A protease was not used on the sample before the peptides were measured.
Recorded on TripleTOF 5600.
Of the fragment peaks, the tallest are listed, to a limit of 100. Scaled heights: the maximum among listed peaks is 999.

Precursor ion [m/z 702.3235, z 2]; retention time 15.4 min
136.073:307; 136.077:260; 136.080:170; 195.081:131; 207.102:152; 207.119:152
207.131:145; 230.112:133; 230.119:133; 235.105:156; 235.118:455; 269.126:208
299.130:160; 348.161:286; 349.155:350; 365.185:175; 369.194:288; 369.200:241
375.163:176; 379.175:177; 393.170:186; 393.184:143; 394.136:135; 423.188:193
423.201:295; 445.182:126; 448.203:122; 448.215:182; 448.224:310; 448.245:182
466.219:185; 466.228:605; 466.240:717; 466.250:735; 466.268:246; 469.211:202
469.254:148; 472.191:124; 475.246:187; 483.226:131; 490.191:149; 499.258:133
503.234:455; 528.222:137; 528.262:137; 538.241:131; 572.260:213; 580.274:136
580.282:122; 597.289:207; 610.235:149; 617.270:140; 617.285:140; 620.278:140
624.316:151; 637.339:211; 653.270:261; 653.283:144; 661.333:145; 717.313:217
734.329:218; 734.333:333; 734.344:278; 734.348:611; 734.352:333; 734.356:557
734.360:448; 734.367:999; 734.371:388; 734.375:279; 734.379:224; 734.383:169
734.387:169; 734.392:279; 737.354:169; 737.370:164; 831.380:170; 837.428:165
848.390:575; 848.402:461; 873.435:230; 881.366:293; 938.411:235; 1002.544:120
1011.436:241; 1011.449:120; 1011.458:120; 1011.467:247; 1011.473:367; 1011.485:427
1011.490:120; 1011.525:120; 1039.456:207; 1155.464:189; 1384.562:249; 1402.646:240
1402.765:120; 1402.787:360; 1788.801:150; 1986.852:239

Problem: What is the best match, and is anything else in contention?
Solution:
- ASAYYNPGNPHNV (very high, 99%)

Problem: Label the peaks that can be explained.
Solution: {"immonium Y": 136.077, "b3": 230.112, "a4": 365.185, "y3": 369.194, "b4-18": 375.163, "b4": 393.170, "y4-18": 448.224, "y4": 466.240, "b5-18": 538.241, "y5": 580.282, "y6-17": 620.278, "b6-17": 653.270, "y7-17": 717.313, "y7": 734.360, "y8-17": 831.380, "y8": 848.402, "b9": 938.411, "y9": 1011.467, "b11-17": 1155.464}

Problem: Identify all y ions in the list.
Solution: y3, y4, y5, y7, y8 and y9.

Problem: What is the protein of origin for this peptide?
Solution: WW domain-binding protein 2 (WBP2, Q969T9), residues 228 to 240.